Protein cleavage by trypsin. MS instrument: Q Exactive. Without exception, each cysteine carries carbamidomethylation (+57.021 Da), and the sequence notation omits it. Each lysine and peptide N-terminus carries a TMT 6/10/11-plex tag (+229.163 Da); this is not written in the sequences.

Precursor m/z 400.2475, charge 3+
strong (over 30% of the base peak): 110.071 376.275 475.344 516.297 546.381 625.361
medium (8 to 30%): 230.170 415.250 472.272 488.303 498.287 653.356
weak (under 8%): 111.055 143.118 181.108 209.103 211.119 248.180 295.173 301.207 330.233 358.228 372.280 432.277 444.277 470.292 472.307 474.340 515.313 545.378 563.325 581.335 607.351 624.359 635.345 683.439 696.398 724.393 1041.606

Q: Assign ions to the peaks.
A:
immonium H	110.071
int(HA-28)	181.108
int(HA)	209.103
intact tag	230.170
a1	330.233
b1	358.228
y1	376.275
b2	415.250
y2	475.344
a3	488.303
b3-18	498.287
b3	516.297
y3	546.381
a4	625.361
b4-18	635.345
b4	653.356
y4	683.439
a5	696.398
b5	724.393

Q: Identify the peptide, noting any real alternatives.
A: QGTHAVK
Confidence: 99%

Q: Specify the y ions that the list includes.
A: y1, y2, y3 and y4.